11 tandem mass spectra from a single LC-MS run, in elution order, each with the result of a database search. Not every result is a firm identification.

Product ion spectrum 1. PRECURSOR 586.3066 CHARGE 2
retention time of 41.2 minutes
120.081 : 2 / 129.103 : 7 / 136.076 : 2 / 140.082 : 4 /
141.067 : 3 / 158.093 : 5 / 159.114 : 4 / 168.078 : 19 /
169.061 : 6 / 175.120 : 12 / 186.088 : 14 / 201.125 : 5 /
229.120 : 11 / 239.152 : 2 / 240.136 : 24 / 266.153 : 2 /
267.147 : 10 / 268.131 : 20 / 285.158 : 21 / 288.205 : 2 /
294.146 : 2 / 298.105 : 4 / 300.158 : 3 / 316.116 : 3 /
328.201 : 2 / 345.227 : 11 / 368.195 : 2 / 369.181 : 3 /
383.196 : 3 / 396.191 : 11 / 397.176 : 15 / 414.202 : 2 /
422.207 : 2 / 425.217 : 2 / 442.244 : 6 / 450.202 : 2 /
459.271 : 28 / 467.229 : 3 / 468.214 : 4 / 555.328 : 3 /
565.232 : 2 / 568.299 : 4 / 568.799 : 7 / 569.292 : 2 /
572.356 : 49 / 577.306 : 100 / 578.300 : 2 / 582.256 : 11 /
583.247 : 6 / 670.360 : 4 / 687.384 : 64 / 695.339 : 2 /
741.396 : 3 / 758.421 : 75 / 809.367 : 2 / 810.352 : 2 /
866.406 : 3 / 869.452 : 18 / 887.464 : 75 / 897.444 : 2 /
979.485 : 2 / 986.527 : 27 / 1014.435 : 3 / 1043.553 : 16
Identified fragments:
mz,ion
175.120,y1+ +R
288.205,y2+ +L
345.227,y3+ +G
459.271,y4+ +N
572.356,y5+ +I
687.384,y6+ +D
758.421,y7+ +A
887.464,y8+ +E
986.527,y9+ +V
1043.553,y10+ +G
186.088,b2+ +QG
285.158,b3+ +V
414.202,b4+ +E
328.201,y3-NH3+
442.244,y4-NH3+
555.328,y5-NH3+
670.360,y6-NH3+
741.396,y7-NH3+
869.452,y8-H2O+
168.078,b2-H2O+
169.061,b2-NH3+
267.147,b3-H2O+
268.131,b3-NH3+
396.191,b4-H2O+
397.176,b4-NH3+
467.229,b5-H2O+
468.214,b5-NH3+
582.256,b6-H2O+
695.339,b7-H2O+
866.406,b9-H2O+
979.485,b10-H2O+
158.093,a2+
577.306,p-H2O++
201.125,int. VE-CO
229.120,int. VE
298.105,int. EAD-H2O
300.158,int. VEA
316.116,int. EAD
Proposed peptide: QGVEADINGLR (almost certain)
Modified residues: none
Molecular formula: C48H82N16O18
Intensity explained: 87%
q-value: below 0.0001

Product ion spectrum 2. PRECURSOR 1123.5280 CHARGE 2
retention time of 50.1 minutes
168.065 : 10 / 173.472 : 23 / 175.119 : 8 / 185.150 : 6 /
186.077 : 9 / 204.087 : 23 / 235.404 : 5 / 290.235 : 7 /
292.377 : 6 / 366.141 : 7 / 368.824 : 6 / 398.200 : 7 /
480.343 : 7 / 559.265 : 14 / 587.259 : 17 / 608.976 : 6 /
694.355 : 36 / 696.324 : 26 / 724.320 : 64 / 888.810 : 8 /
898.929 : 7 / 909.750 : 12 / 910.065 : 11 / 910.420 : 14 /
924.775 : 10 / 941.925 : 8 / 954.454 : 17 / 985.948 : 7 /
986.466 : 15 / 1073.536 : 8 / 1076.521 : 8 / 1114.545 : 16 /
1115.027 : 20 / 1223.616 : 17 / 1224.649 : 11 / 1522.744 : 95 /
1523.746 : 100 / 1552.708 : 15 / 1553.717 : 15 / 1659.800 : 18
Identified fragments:
mz,ion
175.119,y1+ +R
694.355,y5+
1223.616,y10+
1522.744,y13+ +PSD
1659.800,y14+ +H
898.929,y15++ +H
587.259,b5+
724.320,b6+ +H
1552.708,b14+
559.265,a5+
696.324,a6+
1115.027,p-NH3++
1523.746,y13+ isotope
1553.717,b14+ isotope
Proposed peptide: FQSSHHPSDITSLDQYVER (highly likely)
Modified residues: none
Molecular formula: C97H144N28O34
Intensity explained: 63%
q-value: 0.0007

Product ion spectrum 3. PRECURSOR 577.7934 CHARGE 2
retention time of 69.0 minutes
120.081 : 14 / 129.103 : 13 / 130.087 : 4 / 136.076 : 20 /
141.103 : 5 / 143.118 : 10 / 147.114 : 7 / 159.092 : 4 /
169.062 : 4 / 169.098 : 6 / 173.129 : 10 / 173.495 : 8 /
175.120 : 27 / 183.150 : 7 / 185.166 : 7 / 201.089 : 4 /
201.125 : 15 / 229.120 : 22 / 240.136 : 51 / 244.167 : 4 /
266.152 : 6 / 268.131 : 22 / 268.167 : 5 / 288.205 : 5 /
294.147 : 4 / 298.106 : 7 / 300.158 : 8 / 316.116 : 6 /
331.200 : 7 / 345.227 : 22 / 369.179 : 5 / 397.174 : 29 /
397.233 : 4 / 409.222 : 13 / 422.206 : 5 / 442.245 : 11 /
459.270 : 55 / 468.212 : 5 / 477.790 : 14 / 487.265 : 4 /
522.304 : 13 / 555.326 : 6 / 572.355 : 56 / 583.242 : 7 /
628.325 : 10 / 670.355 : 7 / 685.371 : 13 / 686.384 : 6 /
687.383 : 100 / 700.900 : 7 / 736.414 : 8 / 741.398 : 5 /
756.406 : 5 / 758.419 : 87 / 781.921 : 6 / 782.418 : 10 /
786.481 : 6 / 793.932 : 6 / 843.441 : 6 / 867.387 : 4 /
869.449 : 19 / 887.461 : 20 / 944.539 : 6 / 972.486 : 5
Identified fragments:
mz,ion
175.120,y1+ +R
288.205,y2+ +L
345.227,y3+ +G
459.270,y4+ +N
572.355,y5+ +I
687.383,y6+ +D
758.419,y7+ +A
887.461,y8+ +E
169.062,b2+ +[Gln->pyro-Glu]-QG
268.131,b3+ +V
397.174,b4+ +E
468.212,b5+ +A
583.242,b6+ +D
867.387,b9+ +ING
442.245,y4-NH3+
555.326,y5-NH3+
670.355,y6-NH3+
741.398,y7-NH3+
869.449,y8-H2O+
240.136,a3+
369.179,a4+
201.089,int. EA
201.125,int. VE-CO
229.120,int. VE
298.106,int. EAD-H2O
300.158,int. VEA
316.116,int. EAD
Proposed peptide: [Gln->pyro-Glu]-QGVEADINGLR (almost certain)
Modified residues: cyclisation to pyroglutamate on the N-terminus
Molecular formula: C48H79N15O18
Intensity explained: 68%
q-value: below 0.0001

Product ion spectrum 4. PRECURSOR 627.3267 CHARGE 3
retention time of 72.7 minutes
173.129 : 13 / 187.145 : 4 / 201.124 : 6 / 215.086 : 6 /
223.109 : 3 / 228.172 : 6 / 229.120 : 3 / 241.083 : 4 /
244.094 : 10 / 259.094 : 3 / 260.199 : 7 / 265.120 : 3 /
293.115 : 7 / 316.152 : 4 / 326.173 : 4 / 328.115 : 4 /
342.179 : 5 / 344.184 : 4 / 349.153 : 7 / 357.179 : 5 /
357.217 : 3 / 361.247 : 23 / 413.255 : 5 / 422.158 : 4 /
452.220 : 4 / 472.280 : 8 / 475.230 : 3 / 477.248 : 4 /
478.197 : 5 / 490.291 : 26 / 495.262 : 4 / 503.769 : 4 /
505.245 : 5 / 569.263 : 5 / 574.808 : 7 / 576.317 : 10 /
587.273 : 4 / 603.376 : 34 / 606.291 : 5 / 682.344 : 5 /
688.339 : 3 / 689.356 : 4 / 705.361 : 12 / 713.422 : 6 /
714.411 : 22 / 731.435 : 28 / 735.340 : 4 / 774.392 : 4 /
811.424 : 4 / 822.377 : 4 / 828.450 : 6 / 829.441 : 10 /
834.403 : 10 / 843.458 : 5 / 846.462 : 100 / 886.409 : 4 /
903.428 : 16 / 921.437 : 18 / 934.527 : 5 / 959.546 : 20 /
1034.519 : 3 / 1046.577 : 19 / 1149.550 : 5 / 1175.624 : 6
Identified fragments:
mz,ion
260.199,y2+ +LK
361.247,y3+ +T
490.291,y4+ +E
603.376,y5+ +L
731.435,y6+ +Q
846.462,y7+ +D
959.546,y8+ +L
1046.577,y9+ +S
1175.624,y10+ +E
228.172,b2+ +VK
413.255,b4+ +NA
576.317,b5+ +Y
705.361,b6+ +E
834.403,b7+ +E
921.437,b8+ +S
1034.519,b9+ +L
1149.550,b10+ +D
472.280,y4-H2O+
713.422,y6-H2O+
714.411,y6-NH3+
357.217,y6-H2O++
828.450,y7-H2O+
829.441,y7-NH3+
688.339,b6-NH3+
903.428,b8-H2O+
452.220,b8-H2O++
173.129,int. SL-CO
201.124,int. SL
229.120,int. LD
241.083,int. EE-H2O
244.094,int. DQ
259.094,int. EE
265.120,int. YE-CO
293.115,int. YE
316.152,int. SLD
326.173,int. LET-H2O
344.184,int. LET
349.153,int. NAY
357.179,int. LDQ
422.158,int. YEE
477.248,int. KNAY
478.197,int. NAYE
Proposed peptide: VKNAYEESLDQLETLK (almost certain)
Modified residues: none
Molecular formula: C82H134N20O30
Intensity explained: 84%
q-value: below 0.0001

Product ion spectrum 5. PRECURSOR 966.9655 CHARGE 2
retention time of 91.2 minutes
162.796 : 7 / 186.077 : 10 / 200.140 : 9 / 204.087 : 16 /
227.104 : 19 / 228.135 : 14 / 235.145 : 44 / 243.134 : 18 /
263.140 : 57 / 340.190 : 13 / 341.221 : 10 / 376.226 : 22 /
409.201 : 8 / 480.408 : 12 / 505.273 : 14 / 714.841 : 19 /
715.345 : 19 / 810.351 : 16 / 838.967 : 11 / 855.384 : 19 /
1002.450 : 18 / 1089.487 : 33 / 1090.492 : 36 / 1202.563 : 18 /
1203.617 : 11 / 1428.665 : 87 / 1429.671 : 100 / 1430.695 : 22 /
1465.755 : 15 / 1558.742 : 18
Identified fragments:
mz,ion
855.384,y8+
1002.450,y9+ +F
1089.487,y10+ +S
1202.563,y11+ +I
1428.665,y13+ +PE
714.841,y13++
263.140,b2+ +YV
376.226,b3+ +L
505.273,b4+ +E
200.140,y2-H2O+
235.145,a2+
227.104,int. EP
243.134,int. LE
340.190,int. LEP
715.345,y13++ isotope
1090.492,y10+ isotope
1429.671,y13+ isotope
Proposed peptide: YVLEPEISFSSDNSFAK (highly likely)
Modified residues: none
Molecular formula: C88H129N19O30
Intensity explained: 76%
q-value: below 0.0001

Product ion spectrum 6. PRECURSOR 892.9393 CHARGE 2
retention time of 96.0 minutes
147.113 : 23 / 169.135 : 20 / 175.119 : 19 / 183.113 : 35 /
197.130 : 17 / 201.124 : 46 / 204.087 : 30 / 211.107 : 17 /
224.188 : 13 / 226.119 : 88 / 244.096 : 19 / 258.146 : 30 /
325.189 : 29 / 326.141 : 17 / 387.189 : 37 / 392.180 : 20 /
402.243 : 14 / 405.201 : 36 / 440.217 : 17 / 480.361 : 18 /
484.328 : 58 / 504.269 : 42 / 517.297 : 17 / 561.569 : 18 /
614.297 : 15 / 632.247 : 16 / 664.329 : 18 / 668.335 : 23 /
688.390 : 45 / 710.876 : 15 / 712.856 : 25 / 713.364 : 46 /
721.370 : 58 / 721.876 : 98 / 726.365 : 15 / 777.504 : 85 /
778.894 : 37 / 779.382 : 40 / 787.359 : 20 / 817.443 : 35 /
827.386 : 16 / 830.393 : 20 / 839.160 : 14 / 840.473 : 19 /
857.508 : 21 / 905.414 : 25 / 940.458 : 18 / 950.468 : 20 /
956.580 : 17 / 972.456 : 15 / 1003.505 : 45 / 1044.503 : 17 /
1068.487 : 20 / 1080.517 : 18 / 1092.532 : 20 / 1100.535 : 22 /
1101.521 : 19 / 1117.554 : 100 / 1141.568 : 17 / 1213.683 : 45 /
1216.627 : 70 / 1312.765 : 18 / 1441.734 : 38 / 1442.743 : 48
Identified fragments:
mz,ion
147.113,y1+ +K
405.201,y3+ +EE
504.269,y4+ +V
688.390,y6+ +AL
817.443,y7+ +E
1003.505,y8+ +W
1117.554,y9+ +N
1216.627,y10+ +V
1441.734,y12+ +PQ
721.370,y12++
778.894,y13++ +D
668.335,b6+
258.146,y2-H2O+
387.189,y3-H2O+
1100.535,y9-NH3+
664.329,y11-NH3++
712.856,y12-NH3++
211.107,b2-H2O+
326.141,b3-H2O+
201.124,a2+
325.189,int. PQV
440.217,int. VDPQ
721.876,y12++ isotope
1442.743,y12+ isotope
Proposed peptide: EVDPQVNWEALVEEK (almost certain)
Modified residues: none
Molecular formula: C79H121N19O28
Intensity explained: 49%
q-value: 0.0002

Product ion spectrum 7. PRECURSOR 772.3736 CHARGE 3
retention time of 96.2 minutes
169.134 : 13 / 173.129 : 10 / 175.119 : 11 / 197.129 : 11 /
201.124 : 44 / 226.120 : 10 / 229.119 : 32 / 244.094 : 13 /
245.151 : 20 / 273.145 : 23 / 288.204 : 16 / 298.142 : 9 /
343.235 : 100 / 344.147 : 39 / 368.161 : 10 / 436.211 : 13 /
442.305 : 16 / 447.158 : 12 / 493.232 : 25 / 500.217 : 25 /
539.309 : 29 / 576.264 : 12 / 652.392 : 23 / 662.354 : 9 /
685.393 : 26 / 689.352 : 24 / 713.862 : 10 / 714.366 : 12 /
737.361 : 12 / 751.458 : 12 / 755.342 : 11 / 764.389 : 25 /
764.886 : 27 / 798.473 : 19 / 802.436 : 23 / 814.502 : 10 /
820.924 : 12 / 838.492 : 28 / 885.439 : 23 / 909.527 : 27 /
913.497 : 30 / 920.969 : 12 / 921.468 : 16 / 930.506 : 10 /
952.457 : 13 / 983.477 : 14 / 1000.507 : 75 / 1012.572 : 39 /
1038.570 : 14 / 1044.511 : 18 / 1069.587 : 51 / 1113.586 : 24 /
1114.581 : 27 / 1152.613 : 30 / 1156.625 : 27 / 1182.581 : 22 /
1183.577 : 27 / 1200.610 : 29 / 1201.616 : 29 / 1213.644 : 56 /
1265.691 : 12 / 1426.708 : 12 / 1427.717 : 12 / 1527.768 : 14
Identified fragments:
mz,ion
175.119,y1+ +R
288.204,y2+ +L
539.309,y4+ +HN
652.392,y5+ +L
751.458,y6+ +V
838.492,y7+ +S
909.527,y8+ +A
1038.570,y9+ +E
1152.613,y10+ +N
1265.691,y11+ +L
1426.708,y12+ +C[Carboxymethyl]
713.862,y12++
1527.768,y13+ +T
764.389,y13++
820.924,y14++ +L
885.439,y15++ +E
920.969,y16++ +A
229.119,b2+ +VE
344.147,b3+ +D
201.124,a2+
447.158,int. EDMA
714.366,y12++ isotope
764.886,y13++ isotope
921.468,y16++ isotope
1427.717,y12+ isotope
Proposed peptide: VEDMAELTC[Carboxymethyl]LNEASVLHNLR (almost certain)
Modified residues: carboxymethylation on C9
Molecular formula: C96H159N27O35S2
Intensity explained: 35%
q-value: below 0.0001

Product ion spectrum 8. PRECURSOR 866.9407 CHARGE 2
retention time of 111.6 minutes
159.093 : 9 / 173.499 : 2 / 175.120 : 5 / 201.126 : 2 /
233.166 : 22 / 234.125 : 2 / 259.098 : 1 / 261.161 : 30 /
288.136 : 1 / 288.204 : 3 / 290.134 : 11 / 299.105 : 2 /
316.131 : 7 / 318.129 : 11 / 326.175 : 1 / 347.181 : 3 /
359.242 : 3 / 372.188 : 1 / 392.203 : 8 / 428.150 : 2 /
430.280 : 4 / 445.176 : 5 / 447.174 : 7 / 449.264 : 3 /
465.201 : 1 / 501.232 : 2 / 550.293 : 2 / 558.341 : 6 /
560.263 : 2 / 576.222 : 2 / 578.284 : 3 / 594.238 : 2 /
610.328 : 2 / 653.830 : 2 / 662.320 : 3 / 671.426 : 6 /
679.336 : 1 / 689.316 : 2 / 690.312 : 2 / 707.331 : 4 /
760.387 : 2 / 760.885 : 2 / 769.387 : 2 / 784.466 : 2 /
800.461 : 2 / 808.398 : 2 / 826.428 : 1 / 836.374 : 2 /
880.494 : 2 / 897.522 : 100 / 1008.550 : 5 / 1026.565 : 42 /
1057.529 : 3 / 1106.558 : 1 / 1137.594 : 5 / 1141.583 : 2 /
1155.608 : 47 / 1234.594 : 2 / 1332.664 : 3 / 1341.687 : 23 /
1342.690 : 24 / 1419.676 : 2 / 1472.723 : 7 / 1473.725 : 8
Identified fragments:
mz,ion
175.120,y1+ +R
288.204,y2+ +L
359.242,y3+ +A
430.280,y4+ +A
558.341,y5+ +Q
671.426,y6+ +I
800.461,y7+ +E
897.522,y8+ +P
449.264,y8++
1026.565,y9+ +E
1155.608,y10+ +E
1341.687,y11+ +W
1472.723,y12+ +M
261.161,b2+ +LF
392.203,b3+ +M
578.284,b4+ +W
707.331,b5+ +E
836.374,b6+ +E
880.494,y8-NH3+
1008.550,y9-H2O+
1137.594,y10-H2O+
689.316,b5-H2O+
233.166,a2+
679.336,a5+
288.136,int. WE-CO
290.134,int. MW-CO
316.131,int. WE
318.129,int. MW
445.176,int. WEE
447.174,int. MWE
465.201,int. FMW
594.238,int. FMWE
159.093,imm. W
1342.690,y11+ isotope
1473.725,y12+ isotope
Proposed peptide: LFMWEEPEIQAALR (almost certain)
Modified residues: none
Molecular formula: C80H121N19O22S
Intensity explained: 88%
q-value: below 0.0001

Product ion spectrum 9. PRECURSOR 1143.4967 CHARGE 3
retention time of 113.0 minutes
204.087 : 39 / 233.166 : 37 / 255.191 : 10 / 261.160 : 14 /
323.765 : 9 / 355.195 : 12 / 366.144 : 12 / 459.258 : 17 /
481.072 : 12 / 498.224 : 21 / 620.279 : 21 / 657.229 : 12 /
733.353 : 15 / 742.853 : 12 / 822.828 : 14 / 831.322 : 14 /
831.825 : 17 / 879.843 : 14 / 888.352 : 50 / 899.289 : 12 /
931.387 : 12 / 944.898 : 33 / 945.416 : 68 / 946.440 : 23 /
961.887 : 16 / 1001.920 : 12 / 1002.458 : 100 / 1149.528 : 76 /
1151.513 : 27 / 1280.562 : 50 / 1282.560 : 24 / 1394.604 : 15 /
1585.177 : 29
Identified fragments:
mz,ion
459.258,y5+
733.353,y7+ +IC[Carboxymethyl]
1002.458,y10+ +GPD
1149.528,y11+ +F
1280.562,y12+ +M
261.160,b2+ +LF
233.166,a2+
498.224,int. PDGLD
Proposed peptide: LFPDGLDQTDMHGDSEYNIMFGPDIC[Carboxymethyl]GPGTK (about even)

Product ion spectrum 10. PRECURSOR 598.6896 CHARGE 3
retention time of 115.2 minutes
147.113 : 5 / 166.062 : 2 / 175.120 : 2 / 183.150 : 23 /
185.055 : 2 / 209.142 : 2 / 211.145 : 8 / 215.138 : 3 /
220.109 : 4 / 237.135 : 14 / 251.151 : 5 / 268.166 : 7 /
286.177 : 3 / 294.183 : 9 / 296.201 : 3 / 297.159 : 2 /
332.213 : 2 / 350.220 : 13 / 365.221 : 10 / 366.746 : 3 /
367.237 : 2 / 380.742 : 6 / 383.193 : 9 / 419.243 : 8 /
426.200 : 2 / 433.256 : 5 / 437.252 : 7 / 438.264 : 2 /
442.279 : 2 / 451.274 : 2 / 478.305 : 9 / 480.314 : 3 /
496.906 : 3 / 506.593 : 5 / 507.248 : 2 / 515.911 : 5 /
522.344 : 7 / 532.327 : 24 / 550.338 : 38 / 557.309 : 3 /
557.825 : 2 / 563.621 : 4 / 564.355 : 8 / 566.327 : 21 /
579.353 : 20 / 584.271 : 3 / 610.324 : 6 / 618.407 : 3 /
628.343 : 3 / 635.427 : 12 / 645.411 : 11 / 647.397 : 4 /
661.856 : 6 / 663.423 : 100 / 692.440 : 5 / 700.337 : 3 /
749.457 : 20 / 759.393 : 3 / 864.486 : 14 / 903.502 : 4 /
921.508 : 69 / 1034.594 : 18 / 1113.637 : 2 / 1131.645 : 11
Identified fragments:
mz,ion
147.113,y1+ +K
294.183,y2+ +F
365.221,y3+ +A
478.305,y4+ +L
579.353,y5+ +T
692.440,y6+ +L
749.457,y7+ +G
864.486,y8+ +D
921.508,y9+ +G
1034.594,y10+ +L
1131.645,y11+ +P
566.327,y11++
237.135,b2+ +VH
350.220,b3+ +I
437.252,b4+ +S
550.338,b5+ +L
663.423,b6+ +L
332.213,b6++
380.742,b7++ +P
903.502,y9-H2O+
1113.637,y11-H2O+
419.243,b4-H2O+
532.327,b5-H2O+
645.411,b6-H2O+
209.142,a2+
522.344,a5+
635.427,a6+
183.150,int. LP-CO
211.145,int. LP
215.138,int. LT
251.151,int. HI
268.166,int. PLG
286.177,int. TLA
383.193,int. PLGD
Proposed peptide: VHISLLPLGDGLTLAFK (almost certain)
Modified residues: none
Molecular formula: C85H140N20O22
Intensity explained: 84%
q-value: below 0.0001

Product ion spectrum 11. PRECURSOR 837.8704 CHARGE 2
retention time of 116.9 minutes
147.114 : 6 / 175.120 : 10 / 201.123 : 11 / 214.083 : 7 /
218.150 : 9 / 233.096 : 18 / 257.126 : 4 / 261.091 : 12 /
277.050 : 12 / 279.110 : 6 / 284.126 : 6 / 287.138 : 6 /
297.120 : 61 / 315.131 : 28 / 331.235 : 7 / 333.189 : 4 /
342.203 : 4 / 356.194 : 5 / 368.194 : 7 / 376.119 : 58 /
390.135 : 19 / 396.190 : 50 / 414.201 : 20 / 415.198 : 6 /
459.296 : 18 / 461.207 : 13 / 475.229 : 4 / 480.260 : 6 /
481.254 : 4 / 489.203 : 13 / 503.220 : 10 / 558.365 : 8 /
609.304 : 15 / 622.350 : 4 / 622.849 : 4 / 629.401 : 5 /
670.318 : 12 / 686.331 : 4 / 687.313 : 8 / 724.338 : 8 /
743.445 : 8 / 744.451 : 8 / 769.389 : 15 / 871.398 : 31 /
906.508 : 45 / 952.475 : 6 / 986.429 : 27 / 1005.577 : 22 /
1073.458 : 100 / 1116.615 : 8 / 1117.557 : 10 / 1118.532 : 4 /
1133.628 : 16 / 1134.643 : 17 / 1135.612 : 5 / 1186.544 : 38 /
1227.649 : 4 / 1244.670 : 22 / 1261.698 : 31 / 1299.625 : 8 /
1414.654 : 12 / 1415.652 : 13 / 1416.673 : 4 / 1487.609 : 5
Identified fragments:
mz,ion
175.120,y1+ +R
333.189,y3+ +SA
480.260,y4+ +F
609.304,y5+ +E
871.398,y7+ +FD
986.429,y8+ +D
1073.458,y9+ +S
1186.544,y10+ +L
1299.625,y11+ +L
1414.654,y12+ +D
261.091,b2+ +VC[Carboxymethyl]
376.119,b3+ +D
489.203,b4+ +L
233.096,a2+
461.207,a4+
342.203,int. DLL
390.135,int. C[Carboxymethyl]DL
503.220,int. C[Carboxymethyl]DLL
1415.652,y12+ isotope
Proposed peptide: VC[Carboxymethyl]DLLSDFDEFSAR (almost certain)
Modified residues: carboxymethylation on C2
Molecular formula: C72H107N17O27S
Intensity explained: 42%
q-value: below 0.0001

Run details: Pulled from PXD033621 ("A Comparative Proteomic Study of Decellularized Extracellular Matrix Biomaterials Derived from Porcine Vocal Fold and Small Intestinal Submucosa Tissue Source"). Source organism: Sus scrofa. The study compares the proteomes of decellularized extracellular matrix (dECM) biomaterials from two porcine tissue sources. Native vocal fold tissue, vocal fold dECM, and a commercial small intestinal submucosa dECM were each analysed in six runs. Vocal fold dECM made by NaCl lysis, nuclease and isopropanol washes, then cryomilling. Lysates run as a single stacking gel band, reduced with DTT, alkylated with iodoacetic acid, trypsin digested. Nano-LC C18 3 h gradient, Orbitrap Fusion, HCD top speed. Sample details: material: vocal fold; treatment: decellularized. Proteolysis: trypsin. Acquisition was done on Orbitrap Fusion.